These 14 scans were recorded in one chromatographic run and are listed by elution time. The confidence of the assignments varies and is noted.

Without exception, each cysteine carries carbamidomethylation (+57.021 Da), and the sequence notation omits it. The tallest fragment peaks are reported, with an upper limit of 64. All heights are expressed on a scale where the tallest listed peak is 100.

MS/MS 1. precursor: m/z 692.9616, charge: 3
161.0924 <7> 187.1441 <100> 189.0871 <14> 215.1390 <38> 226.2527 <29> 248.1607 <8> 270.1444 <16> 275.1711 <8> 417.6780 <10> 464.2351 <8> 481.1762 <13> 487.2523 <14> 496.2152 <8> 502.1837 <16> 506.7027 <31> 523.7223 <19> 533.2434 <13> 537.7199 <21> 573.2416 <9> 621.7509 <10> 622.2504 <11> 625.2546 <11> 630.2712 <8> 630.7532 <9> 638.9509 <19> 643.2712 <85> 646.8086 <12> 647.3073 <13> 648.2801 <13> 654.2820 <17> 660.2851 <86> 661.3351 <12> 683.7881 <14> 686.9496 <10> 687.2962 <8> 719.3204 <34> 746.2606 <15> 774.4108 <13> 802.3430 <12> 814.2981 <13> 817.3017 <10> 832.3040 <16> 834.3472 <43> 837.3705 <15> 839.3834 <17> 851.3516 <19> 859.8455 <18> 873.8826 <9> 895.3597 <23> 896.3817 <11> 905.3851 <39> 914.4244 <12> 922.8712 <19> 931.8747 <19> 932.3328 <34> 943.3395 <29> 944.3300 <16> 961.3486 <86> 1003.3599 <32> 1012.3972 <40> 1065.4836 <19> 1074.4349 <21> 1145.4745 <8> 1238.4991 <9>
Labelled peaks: 187.1441 a2 | 215.1390 b2 | 275.1711 y2 | 487.2523 y4 | 496.2152 int(TEHQ) | 506.7027 y9^2+ | 533.2434 b9^2+ | 660.2851 b12-NH3^2+ | 839.3834 b7 | 914.4244 y9-H3PO4 | 922.8712 y16-H2O^2+ | 931.8747 y16^2+ | 1012.3972 y9 | 1065.4836 b9 | 1238.4991 y11
Best candidate: TLETEHQPEPSSSS[Phospho]PDQK
Confidence in the match: 0.35
Alternative assignments: TLETEHQPEPSS[Phospho]SSPDQK (0.25); TLETEHQPEPSSS[Phospho]SPDQK (0.15); TLETEHQPEPS[Phospho]SSSPDQK (0.10)
Measured neutral mass: 2075.863 Da

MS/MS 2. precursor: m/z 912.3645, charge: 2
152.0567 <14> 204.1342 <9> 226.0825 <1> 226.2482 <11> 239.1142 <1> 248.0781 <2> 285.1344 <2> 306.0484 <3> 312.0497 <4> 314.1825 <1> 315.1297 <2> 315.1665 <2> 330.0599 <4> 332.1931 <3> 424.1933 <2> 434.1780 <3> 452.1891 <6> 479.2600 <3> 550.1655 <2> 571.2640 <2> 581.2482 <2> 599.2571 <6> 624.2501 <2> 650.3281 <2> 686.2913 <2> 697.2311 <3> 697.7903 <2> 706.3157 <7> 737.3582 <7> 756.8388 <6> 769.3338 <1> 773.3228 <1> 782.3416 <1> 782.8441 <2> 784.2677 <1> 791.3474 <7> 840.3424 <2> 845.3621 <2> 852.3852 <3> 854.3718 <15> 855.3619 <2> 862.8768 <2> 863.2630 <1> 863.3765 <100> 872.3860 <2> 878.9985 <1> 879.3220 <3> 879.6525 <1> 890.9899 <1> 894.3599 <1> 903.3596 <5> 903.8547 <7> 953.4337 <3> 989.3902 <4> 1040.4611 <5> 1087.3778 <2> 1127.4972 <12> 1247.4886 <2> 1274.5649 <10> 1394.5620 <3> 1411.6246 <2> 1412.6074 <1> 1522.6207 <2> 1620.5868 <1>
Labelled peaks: 204.1342 y2 | 239.1142 int(TH) | 285.1344 int(HF) | 314.1825 y3-H2O | 315.1297 b4-H3PO4 | 315.1665 y3-NH3 | 332.1931 y3 | 452.1891 b5-H3PO4 | 479.2600 y4 | 550.1655 b5 | 599.2571 b6-H3PO4 | 624.2501 b13-H3PO4^2+ | 650.3281 y6 | 686.2913 b7-H3PO4 | 697.2311 b6 | 697.7903 b14-H3PO4^2+ | 706.3157 y13^2+ | 737.3582 y7 | 756.8388 y14^2+ | 773.3228 b8-H3PO4 | 784.2677 b7 | 791.3474 y15-H3PO4^2+ | 840.3424 y15^2+ | 852.3852 y8 | 863.3765 parent-H3PO4^2+ | 903.3596 parent-H2O^2+ | 903.8547 parent-NH3^2+ | 953.4337 y9 | 989.3902 b10-H3PO4 | 1040.4611 y10 | 1087.3778 b10 | 1127.4972 y11 | 1247.4886 b13-H3PO4 | 1274.5649 y12 | 1394.5620 b14-H3PO4 | 1411.6246 y13 | 1522.6207 b15-H3PO4 | 1620.5868 b15
Best candidate: SGS[Phospho]THFSSTDSGNFQGK
Confidence in the match: 0.90
Alternative assignments: SGST[Phospho]HFSSTDSGNFQGK (0.05)
Theoretical neutral mass: 1822.7159 Da; Precursor mass error: -0.8 ppm; Explained intensity: 74%; Measured neutral mass: 1822.714 Da

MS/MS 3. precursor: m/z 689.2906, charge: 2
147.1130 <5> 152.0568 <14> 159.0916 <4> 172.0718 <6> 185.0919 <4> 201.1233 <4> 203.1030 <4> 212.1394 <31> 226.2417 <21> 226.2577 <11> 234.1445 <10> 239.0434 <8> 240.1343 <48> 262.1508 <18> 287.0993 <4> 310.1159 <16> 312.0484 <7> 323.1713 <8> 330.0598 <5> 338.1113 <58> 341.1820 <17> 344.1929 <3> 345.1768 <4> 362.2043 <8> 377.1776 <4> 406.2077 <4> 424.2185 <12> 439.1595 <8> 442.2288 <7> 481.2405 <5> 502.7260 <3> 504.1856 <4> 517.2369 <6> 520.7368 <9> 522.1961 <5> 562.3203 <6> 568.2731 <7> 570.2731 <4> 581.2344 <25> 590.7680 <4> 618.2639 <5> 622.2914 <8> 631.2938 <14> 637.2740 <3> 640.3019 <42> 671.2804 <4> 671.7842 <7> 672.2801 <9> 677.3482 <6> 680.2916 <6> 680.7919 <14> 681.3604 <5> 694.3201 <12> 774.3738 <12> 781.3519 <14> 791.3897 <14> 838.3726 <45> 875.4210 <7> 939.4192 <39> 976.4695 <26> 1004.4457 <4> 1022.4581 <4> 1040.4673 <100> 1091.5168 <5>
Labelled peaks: 185.0919 int(TT-H2O) | 201.1233 int(VT) | 203.1030 int(TT) | 239.0434 b2 | 240.1343 b3-H3PO4 | 262.1508 y2 | 310.1159 a3 | 338.1113 b3 | 341.1820 b4-H3PO4 | 377.1776 y3 | 439.1595 b4 | 442.2288 b5-H3PO4 | 517.2369 y5-CH4SO | 520.7368 y10^2+ | 522.1961 b5-H2O | 570.2731 y11^2+ | 581.2344 y5 | 640.3019 parent-H3PO4^2+ | 694.3201 y6 | 774.3738 y8-CH4SO | 781.3519 y7 | 838.3726 y8 | 875.4210 y9-CH4SO | 939.4192 y9 | 976.4695 y10-CH4SO | 1022.4581 y10-H2O | 1040.4673 y10
Best candidate: S[Phospho]AVTTGSIGM[Oxidation]DSR
Confidence in the match: 0.99
Theoretical neutral mass: 1376.5643 Da; Precursor mass error: +1.7 ppm; Explained intensity: 65%; Measured neutral mass: 1376.567 Da

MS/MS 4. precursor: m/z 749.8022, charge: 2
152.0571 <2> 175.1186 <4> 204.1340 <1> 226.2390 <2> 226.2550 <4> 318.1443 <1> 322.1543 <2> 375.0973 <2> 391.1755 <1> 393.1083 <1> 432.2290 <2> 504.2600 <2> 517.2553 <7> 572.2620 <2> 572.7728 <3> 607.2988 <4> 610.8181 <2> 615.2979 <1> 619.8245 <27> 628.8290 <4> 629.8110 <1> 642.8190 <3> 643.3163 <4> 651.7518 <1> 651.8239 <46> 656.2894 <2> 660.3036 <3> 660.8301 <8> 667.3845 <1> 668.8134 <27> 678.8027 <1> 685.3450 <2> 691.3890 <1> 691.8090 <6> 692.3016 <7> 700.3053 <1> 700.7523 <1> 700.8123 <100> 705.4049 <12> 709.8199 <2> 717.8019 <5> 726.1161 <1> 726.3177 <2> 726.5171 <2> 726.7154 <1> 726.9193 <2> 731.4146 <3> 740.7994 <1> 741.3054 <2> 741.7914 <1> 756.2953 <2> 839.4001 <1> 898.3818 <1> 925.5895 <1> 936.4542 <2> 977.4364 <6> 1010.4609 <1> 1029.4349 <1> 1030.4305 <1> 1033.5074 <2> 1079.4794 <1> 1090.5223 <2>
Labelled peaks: 175.1186 y1 | 322.1543 y2 | 391.1755 y3-H3PO4 | 504.2600 y4-H3PO4 | 572.2620 b5-H3PO4 | 685.3450 b6-H3PO4 | 700.8123 parent-H3PO4^2+ | 717.8019 parent-CH4SO^2+ | 740.7994 parent-H2O^2+ | 741.3054 parent-H2O^2+ iso1 | 898.3818 y7-H3PO4 | 1010.4609 b8 | 1079.4794 b9-H3PO4
Best candidate: TMRNS[Phospho]LNIS[Phospho]M[Oxidation]R
Confidence in the match: 0.50
Alternative assignments: T[Phospho]MRNSLNIS[Phospho]M[Oxidation]R (0.45)
Measured neutral mass: 1497.590 Da

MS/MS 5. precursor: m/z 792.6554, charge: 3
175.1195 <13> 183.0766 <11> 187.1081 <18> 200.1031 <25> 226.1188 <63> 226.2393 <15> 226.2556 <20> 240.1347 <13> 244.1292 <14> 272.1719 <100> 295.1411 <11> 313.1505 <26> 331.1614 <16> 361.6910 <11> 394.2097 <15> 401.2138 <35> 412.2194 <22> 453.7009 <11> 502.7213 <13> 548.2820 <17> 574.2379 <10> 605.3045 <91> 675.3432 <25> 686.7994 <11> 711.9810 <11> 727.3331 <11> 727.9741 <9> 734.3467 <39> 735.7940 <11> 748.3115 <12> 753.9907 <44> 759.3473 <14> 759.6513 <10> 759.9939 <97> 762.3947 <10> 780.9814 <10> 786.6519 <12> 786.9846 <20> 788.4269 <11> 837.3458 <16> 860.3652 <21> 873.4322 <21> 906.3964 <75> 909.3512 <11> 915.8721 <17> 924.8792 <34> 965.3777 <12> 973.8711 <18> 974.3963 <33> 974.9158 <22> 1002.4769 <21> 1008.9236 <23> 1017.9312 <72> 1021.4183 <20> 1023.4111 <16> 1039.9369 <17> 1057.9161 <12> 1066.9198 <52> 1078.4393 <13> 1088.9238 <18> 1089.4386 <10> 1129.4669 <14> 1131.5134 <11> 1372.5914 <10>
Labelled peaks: 175.1195 y1 | 226.1188 b3-H2O | 244.1292 b3 | 272.1719 y2 | 313.1505 b4-H2O | 331.1614 b4 | 401.2138 y3 | 412.2194 b5-H2O | 548.2820 y4 | 605.3045 y5 | 686.7994 b14-H3PO4^2+ | 734.3467 y6 | 786.6519 parent-NH3^3+ | 786.9846 parent-NH3^3+ iso1 | 873.4322 b9 | 1002.4769 b10 | 1057.9161 y19-NH3^2+ | 1131.5134 b11 | 1372.5914 b14-H3PO4
Best candidate: GSVSVEKGEEES[Phospho]GDNGEGFEPR isolated at M+1
Confidence in the match: 0.90
Theoretical neutral mass: 2373.9598 Da; Explained intensity: 36%; Measured neutral mass: 2374.944 Da (M+1 peak)

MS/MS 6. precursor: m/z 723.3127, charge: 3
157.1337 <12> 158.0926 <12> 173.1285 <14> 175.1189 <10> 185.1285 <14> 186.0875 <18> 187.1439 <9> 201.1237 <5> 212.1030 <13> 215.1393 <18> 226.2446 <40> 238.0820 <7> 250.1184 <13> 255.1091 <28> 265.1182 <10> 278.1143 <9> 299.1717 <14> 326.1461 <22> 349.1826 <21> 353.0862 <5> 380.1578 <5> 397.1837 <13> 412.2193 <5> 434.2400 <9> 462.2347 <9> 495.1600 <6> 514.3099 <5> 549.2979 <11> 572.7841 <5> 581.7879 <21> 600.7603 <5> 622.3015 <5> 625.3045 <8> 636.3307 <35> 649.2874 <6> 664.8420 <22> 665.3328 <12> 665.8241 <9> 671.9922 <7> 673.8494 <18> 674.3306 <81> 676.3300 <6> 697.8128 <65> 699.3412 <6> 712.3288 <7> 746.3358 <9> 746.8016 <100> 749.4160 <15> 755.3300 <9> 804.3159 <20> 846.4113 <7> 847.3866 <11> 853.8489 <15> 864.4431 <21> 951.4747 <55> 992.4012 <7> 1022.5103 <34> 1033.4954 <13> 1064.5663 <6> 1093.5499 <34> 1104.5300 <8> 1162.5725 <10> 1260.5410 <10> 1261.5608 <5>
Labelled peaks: 157.1337 a2 | 158.0926 y1-NH3 | 175.1189 y1 | 185.1285 b2 | 212.1030 int(GGP) | 299.1717 b3 | 434.2400 a4 | 462.2347 b4 | 514.3099 y5 | 600.7603 y11-H3PO4^2+ | 649.2874 y12-H3PO4^2+ | 676.3300 b6 | 697.8128 y13-H3PO4^2+ | 746.8016 y13^2+ | 755.3300 y14-H3PO4^2+ | 804.3159 y14^2+ | 853.8489 y15^2+ | 992.4012 y17^2+
Best candidate: LANYVDPPT[Phospho]DDEEDGGPKR
Confidence in the match: 0.99
Theoretical neutral mass: 2166.9107 Da; Precursor mass error: +2.6 ppm; Explained intensity: 31%; Measured neutral mass: 2166.916 Da

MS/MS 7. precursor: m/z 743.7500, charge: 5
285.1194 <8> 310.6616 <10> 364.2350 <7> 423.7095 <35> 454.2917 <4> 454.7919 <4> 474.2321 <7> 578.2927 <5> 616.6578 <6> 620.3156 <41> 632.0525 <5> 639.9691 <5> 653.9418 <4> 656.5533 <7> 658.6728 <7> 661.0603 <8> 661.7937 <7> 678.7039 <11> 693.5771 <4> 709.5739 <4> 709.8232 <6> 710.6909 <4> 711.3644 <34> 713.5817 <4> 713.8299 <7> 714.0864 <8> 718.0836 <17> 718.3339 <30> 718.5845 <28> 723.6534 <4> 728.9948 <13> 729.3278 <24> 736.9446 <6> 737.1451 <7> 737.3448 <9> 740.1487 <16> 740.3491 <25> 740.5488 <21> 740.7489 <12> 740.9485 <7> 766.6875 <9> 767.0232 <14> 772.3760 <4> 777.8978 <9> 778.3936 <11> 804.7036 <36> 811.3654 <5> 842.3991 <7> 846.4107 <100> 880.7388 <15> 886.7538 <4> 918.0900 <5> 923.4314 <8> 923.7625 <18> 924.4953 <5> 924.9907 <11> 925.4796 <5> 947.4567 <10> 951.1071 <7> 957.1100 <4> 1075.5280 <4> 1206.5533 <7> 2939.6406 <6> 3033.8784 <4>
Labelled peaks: 310.6616 y5^2+ | 364.2350 b3 | 423.7095 y7^2+ | 474.2321 y8^2+ | 620.3156 y5 | 728.9948 b19^3+ | 729.3278 b19^3+ iso1 | 740.1487 parent-H2O^5+ | 740.3491 parent-NH3^5+ | 740.5488 parent-NH3^5+ iso1 | 740.7489 parent-NH3^5+ iso2 | 740.9485 parent-NH3^5+ iso3 | 766.6875 b20^3+ | 767.0232 b20^3+ iso1 | 804.7036 b21^3+ | 842.3991 b22^3+ | 846.4107 y7 | 880.7388 b23^3+ | 923.4314 b24^3+ | 923.7625 b24^3+ iso1 | 947.4567 y8 | 957.1100 b25^3+ | 1206.5533 b21^2+
Best candidate: LLHGLNSHSHRHS[Phospho]PNSQSDLNLDQTPEPSFNR
Confidence in the match: 0.50
Alternative assignments: LLHGLNS[Phospho]HSHRHSPNSQSDLNLDQTPEPSFNR (0.15); LLHGLNSHS[Phospho]HRHSPNSQSDLNLDQTPEPSFNR (0.10)
Measured neutral mass: 3713.714 Da

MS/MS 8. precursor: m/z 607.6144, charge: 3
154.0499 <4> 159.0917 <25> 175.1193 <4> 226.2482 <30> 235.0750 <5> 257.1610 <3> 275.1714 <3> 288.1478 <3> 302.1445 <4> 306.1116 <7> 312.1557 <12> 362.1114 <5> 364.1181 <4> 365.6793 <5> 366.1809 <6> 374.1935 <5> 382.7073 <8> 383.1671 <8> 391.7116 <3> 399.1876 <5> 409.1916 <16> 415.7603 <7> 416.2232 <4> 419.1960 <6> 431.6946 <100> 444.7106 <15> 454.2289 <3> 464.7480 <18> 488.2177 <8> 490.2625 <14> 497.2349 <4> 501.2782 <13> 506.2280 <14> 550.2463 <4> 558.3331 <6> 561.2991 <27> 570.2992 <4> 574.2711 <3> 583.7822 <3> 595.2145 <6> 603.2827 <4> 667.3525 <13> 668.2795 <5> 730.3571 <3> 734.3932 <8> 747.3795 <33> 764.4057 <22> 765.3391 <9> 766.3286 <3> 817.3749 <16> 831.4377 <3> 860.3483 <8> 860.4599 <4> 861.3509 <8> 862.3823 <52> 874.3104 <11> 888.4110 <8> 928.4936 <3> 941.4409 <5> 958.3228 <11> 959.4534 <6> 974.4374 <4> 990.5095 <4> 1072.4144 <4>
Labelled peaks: 175.1193 y1 | 235.0750 b2 | 306.1116 b3 | 312.1557 int(PVD) | 362.1114 int(PPS[Phospho]) | 382.7073 y7-H3PO4^2+ | 383.1671 y6^2+ | 399.1876 int(SPVD) | 419.1960 b4 | 431.6946 y7^2+ | 454.2289 int(PVDAA) | 488.2177 b5-H2O | 501.2782 y4 | 506.2280 b5 | 570.2992 y5-H3PO4 | 603.2827 b6 | 667.3525 y6-H3PO4 | 668.2795 y5 | 764.4057 y7-H3PO4 | 817.3749 b8 | 862.3823 y7 | 888.4110 b9 | 941.4409 b10-H2O | 959.4534 b10
Best candidate: SM[Oxidation]ALSPVDAAPPS[Phospho]PTQR
Confidence in the match: 0.99
Theoretical neutral mass: 1819.8176 Da; Precursor mass error: +2.1 ppm; Explained intensity: 50%; Measured neutral mass: 1819.821 Da

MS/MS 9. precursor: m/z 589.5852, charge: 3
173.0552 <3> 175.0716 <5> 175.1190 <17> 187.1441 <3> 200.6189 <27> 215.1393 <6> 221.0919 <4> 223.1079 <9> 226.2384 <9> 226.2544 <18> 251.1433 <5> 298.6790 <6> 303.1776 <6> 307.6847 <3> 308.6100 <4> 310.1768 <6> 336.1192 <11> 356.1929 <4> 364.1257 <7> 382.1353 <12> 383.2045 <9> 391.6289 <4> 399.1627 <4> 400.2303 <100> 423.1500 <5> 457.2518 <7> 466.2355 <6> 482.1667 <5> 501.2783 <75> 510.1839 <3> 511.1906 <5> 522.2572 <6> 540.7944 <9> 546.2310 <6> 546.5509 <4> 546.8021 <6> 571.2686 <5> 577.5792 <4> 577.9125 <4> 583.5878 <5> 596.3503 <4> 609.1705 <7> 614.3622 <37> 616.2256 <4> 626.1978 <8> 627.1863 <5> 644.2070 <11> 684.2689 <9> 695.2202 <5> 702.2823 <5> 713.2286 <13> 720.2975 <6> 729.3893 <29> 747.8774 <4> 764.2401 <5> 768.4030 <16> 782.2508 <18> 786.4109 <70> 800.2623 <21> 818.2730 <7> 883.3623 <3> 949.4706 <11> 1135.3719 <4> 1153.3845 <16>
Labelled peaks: 173.0552 int(GD) | 175.0716 int(SS) | 175.1190 y1 | 187.1441 int(LT-CO) | 200.6189 y3^2+ | 215.1393 int(LT) | 221.0919 int(YG) | 251.1433 y4^2+ | 298.6790 y5-H2O^2+ | 303.1776 y2 | 307.6847 y5^2+ | 336.1192 int(YGD) | 356.1929 y6-H2O^2+ | 383.2045 y3-NH3 | 399.1627 b4-H3PO4 | 400.2303 y3 | 423.1500 int(SYGD) | 466.2355 y8-H2O^2+ | 501.2783 y4 | 546.2310 b5-H3PO4 | 596.3503 y5-H2O | 614.3622 y5 | 626.1978 b5-H2O | 627.1863 b5-NH3 | 644.2070 b5 | 713.2286 b6-H2O | 720.2975 b7-H3PO4 | 729.3893 y6 | 768.4030 y7-H2O | 786.4109 y7 | 800.2623 b7-H2O | 818.2730 b7 | 883.3623 b8-H3PO4 | 949.4706 y8 | 1135.3719 b10-H2O | 1153.3845 b10
Best candidate: QNS[Phospho]SFSSYGDLTPQR
Confidence in the match: 0.65
Alternative assignments: QNSS[Phospho]FSSYGDLTPQR (0.35)
Measured neutral mass: 1765.734 Da

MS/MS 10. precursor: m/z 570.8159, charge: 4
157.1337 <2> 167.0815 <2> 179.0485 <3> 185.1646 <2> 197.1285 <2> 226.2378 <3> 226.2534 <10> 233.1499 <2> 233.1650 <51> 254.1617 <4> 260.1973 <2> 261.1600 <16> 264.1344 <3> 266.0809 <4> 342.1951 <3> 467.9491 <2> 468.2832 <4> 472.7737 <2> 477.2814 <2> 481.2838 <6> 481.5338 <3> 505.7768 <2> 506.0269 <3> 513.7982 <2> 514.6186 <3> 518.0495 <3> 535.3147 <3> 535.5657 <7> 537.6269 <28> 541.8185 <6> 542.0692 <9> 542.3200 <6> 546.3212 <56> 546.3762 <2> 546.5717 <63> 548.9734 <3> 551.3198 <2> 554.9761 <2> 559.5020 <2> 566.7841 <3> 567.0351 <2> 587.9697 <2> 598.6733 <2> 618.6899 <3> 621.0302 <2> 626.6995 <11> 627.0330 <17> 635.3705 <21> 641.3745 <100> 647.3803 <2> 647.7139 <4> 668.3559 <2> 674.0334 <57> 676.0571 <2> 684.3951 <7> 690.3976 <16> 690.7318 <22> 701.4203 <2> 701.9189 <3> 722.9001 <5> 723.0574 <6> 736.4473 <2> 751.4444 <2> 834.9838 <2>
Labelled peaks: 233.1650 a2 | 260.1973 y2 | 261.1600 b2 | 342.1951 y6^2+ | 467.9491 y13^3+ | 505.7768 y18^4+ | 506.0269 y18^4+ iso1 | 546.3212 y5 | 674.0334 y18^3+ | 701.4203 y13^2+ | 701.9189 y13^2+ iso1 | 723.0574 y19^3+ | 834.9838 y16-H3PO4^2+
Best candidate: IFPRPTS[Phospho]GPLRPVVHGQTLK
Confidence in the match: 0.70
Alternative assignments: IFPRPT[Phospho]SGPLRPVVHGQTLK (0.20)
Measured neutral mass: 2279.234 Da

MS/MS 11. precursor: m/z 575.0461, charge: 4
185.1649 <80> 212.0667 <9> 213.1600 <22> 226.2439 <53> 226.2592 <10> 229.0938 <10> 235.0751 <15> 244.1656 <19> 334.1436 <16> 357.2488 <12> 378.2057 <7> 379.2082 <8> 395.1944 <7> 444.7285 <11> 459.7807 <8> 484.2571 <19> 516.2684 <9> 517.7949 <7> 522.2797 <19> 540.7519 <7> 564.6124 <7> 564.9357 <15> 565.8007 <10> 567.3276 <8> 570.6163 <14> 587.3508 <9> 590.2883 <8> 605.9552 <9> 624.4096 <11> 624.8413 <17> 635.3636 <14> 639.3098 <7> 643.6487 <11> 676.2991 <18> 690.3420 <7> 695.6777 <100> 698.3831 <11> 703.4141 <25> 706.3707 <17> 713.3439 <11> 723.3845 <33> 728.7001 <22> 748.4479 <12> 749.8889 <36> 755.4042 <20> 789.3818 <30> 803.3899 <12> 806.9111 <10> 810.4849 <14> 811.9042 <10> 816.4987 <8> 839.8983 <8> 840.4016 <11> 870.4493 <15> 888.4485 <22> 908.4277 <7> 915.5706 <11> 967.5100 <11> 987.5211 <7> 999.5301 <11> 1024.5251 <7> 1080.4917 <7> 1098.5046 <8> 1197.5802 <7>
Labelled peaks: 185.1649 a2 | 213.1600 b2 | 379.2082 y3 | 395.1944 y6^2+ | 444.7285 y7^2+ | 516.2684 y4 | 605.9552 y16^3+ | 643.6487 y17^3+ | 676.2991 y5 | 695.6777 y19^3+ | 728.7001 y20^3+ | 789.3818 y6 | 839.8983 y15^2+ | 840.4016 y15^2+ iso1 | 888.4485 y7 | 908.4277 y16^2+ | 987.5211 y8
Best candidate: LVGVLHDTGSTETVVICHGFR
Confidence in the match: 0.90
Theoretical neutral mass: 2296.1634 Da; Precursor mass error: -3.5 ppm; Explained intensity: 38%; Measured neutral mass: 2296.155 Da
Likely interfering peptide: KLEAAGQGPFFGFQPK, 3+, precursor 574.64. Ions: 244.1656 y2 | 698.3831 b7 | 723.3845 y6 | 755.4042 b8 | 870.4493 y7 | 967.5100 y8 | 999.5301 b10 | 1024.5251 y9

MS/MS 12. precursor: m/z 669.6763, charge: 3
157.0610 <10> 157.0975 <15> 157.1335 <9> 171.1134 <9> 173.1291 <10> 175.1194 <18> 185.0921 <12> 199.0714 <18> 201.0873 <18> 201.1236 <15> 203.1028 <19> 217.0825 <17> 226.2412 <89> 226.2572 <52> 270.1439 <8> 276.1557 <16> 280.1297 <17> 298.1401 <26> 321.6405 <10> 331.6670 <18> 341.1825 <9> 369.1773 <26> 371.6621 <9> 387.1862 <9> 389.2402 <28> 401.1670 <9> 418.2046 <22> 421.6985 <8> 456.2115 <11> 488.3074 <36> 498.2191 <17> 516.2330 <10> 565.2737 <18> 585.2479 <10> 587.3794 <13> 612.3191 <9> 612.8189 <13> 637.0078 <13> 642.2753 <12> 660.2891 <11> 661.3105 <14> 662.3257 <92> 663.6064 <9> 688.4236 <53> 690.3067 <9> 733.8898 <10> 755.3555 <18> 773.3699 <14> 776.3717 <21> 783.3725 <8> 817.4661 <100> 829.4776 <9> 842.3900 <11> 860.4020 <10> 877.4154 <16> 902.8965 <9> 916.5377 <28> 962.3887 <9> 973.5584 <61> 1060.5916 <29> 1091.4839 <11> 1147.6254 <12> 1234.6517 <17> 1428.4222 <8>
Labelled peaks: 157.0975 int(GV) | 171.1134 int(VA) | 173.1291 int(IS-CO) | 199.0714 b2-H2O | 201.0873 int(AE) | 201.1236 int(IS) | 217.0825 b2 | 276.1557 y2 | 298.1401 b3-H2O | 369.1773 b4-H2O | 387.1862 b4 | 389.2402 y3 | 488.3074 y4 | 498.2191 b5-H2O | 516.2330 b5 | 585.2479 b6-H2O | 587.3794 y5 | 642.2753 b7-H2O | 660.2891 b7 | 688.4236 y6 | 755.3555 b8-H2O | 773.3699 b8 | 817.4661 y7 | 842.3900 b9-H2O | 860.4020 b9 | 916.5377 y8 | 973.5584 y9 | 1060.5916 y10 | 1091.4839 b12 | 1147.6254 y11 | 1234.6517 y12
Best candidate: ESVAESGISSSGVETVVLEK
Confidence in the match: 0.99
Theoretical neutral mass: 2006.0055 Da; Precursor mass error: +0.8 ppm; Explained intensity: 53%; Measured neutral mass: 2006.007 Da

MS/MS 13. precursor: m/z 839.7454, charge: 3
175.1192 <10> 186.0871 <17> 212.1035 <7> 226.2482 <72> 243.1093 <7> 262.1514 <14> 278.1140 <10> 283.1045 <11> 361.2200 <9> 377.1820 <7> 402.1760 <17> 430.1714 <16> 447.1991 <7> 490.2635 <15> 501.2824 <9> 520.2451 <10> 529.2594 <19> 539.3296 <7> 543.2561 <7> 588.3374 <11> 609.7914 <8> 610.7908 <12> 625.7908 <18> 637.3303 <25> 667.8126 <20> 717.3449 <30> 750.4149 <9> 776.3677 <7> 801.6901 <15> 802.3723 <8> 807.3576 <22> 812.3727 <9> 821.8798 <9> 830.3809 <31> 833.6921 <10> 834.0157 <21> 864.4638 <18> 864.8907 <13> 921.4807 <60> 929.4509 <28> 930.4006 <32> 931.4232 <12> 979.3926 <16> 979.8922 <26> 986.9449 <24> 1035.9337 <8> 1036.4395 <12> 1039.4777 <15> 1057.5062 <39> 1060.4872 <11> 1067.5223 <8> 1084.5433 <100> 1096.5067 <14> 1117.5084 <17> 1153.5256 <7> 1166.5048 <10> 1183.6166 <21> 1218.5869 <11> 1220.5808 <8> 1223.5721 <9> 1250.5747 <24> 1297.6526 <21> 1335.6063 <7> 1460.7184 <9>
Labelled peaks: 175.1192 y1 | 262.1514 y2 | 278.1140 int(YN) | 361.2200 y3 | 377.1820 int(YNV) | 490.2635 y4 | 529.2594 b11^2+ | 610.7908 b12^2+ | 637.3303 y5 | 667.8126 b13^2+ | 717.3449 b14^2+ | 750.4149 y6 | 812.3727 b9-H2O | 830.3809 b9 | 864.4638 y7 | 921.4807 y8 | 929.4509 b10 | 1057.5062 b11 | 1067.5223 y9-NH3 | 1084.5433 y9 | 1183.6166 y10 | 1220.5808 b12 | 1297.6526 y11 | 1460.7184 y12
Best candidate: GVATHGGSYVQYNVYGNLFEVSR
Confidence in the match: 0.99
Theoretical neutral mass: 2516.2084 Da; Precursor mass error: +2.4 ppm; Explained intensity: 48%; Measured neutral mass: 2516.214 Da

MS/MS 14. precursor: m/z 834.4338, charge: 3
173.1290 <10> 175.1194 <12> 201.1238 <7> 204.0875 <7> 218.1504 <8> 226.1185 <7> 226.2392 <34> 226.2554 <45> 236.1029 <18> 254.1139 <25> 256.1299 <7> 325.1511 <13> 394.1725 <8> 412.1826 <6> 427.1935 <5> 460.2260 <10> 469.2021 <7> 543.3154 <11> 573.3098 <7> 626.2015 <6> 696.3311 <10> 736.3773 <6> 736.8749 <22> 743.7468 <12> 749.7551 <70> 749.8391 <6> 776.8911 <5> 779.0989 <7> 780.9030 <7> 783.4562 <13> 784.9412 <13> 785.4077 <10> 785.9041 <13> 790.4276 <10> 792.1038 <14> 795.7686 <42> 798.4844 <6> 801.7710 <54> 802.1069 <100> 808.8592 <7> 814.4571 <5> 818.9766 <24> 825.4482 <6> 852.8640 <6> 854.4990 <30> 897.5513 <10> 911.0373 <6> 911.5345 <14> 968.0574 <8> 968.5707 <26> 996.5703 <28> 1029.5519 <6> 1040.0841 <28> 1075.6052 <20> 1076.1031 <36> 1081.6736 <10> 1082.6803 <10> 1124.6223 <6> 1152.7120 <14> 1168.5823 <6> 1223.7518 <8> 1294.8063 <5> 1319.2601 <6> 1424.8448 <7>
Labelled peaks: 201.1238 y2-NH3 | 218.1504 y2 | 254.1139 b3-H3PO4 | 256.1299 int(PAS) | 325.1511 b4-H3PO4 | 412.1826 b5-H3PO4 | 427.1935 int(PASGN) | 469.2021 b6-H3PO4 | 543.3154 y5 | 696.3311 b8-H3PO4 | 749.7551 y24^3+ | 783.4562 y16^2+ | 798.4844 y7 | 801.7710 parent-H3PO4^3+ | 802.1069 parent-H3PO4^3+ iso1 | 818.9766 y17^2+ | 854.4990 y18^2+ | 897.5513 y8 | 911.0373 y19^2+ | 968.0574 y20^2+ | 996.5703 y21^2+ | 1040.0841 y22^2+ | 1075.6052 y23^2+ | 1076.1031 y23^2+ iso1 | 1081.6736 y10 | 1082.6803 y10 iso1 | 1152.7120 y11 | 1223.7518 y12
Best candidate: SS[Phospho]PASGNLAAAAEAAALAVVRPVEAK
Confidence in the match: 0.55
Alternative assignments: S[Phospho]SPASGNLAAAAEAAALAVVRPVEAK (0.45)
Measured neutral mass: 2500.280 Da

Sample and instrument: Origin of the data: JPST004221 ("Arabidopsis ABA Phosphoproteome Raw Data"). Sample from Arabidopsis thaliana. Recorded for this sample: strain: Col-0; genotype: wild type; material: shoot; treatment: abscisic acid (ABA); dose: 50 µM; time: 90 min; extract: phosphopeptide enrichment (HAMMOC). Digestion was done with trypsin. MS2 spectra: HCD, acquired on Q Exactive.